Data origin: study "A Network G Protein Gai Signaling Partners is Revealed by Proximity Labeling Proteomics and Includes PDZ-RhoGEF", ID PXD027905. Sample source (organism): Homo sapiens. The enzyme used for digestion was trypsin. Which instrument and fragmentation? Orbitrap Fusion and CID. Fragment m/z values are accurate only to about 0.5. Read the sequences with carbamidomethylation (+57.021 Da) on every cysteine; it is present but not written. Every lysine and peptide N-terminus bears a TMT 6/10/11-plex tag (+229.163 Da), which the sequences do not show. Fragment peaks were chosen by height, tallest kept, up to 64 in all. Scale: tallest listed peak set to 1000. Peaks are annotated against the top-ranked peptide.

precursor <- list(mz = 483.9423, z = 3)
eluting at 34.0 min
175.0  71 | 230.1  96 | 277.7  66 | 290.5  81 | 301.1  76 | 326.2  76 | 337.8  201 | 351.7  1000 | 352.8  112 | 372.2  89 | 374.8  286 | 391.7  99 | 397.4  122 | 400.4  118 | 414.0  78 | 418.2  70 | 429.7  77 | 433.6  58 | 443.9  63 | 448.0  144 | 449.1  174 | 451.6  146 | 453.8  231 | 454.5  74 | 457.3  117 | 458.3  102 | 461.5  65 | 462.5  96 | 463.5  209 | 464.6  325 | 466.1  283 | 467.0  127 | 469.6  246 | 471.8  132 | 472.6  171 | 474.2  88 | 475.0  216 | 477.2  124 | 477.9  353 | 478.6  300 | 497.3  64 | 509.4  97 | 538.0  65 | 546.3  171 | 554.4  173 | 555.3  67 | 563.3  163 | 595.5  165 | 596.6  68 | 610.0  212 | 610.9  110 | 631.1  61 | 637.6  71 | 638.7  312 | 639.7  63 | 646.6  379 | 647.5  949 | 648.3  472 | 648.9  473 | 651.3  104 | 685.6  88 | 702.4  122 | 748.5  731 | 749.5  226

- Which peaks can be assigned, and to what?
  y1 = 175.0, y4 = 457.3, y5 = 554.4, y5^2+ = 277.7, y6 = 651.3, y6^2+ = 326.2, y7 = 748.5, y7^2+ = 374.8, b2 = 418.2, b3 = 546.3, b4 = 702.4, b4^2+ = 351.7, b5^2+ = 400.4, b6^2+ = 449.1, b7^2+ = 497.3, b9^2+ = 610.0, b10^2+ = 638.7, p-18^3+ = 477.9, y5 iso1 = 555.3, y7 iso1 = 749.5

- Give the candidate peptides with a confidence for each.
  STQRPPPPQGR
How sure: very high

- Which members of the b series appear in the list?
  b2, b3, b4, b5, b6, b7, b9 and b10.

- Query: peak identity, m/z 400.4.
  That peak, m/z 400.4, is b5^2+: the first 5 residues (STQRP), charge 2+.

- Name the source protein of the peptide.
  NEDD4-binding protein 2-like 2 (N4BP2L2, Q92802), residues 554 to 564.